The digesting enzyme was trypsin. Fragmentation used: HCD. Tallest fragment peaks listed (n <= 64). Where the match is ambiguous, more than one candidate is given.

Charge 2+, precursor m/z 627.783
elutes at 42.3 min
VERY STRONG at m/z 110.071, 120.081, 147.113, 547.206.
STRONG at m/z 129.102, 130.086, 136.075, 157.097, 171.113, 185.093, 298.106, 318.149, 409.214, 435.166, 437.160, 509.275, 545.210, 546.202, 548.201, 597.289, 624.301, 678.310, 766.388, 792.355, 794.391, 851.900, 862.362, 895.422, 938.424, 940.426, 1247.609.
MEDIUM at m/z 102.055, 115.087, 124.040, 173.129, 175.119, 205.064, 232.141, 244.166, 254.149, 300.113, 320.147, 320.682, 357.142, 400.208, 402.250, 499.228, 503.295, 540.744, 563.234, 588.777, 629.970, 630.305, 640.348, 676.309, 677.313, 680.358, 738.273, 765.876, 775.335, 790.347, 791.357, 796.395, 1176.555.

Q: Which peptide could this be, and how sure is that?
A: LGM(+15.99)FNIQHC(+47.98)K
Assignment confidence: good
Next best: none found

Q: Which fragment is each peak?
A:
m/z 120.081: imm. F
m/z 147.113: y(1)
m/z 110.071: imm. H
m/z 129.102: y(1)-H2O
m/z 546.202: y(4)-NH3
m/z 435.166: y(3)
m/z 130.086: y(1)-NH3
m/z 318.149: b(3)
m/z 298.106: y(2)
m/z 171.113: b(2)
m/z 676.309: y(5)
m/z 254.149: b(3)-CH4SO
m/z 790.347: y(6)

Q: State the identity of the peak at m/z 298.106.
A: The annotation at m/z 298.106 is y(2), which stands for the last 2 residues (CK), charge 1+.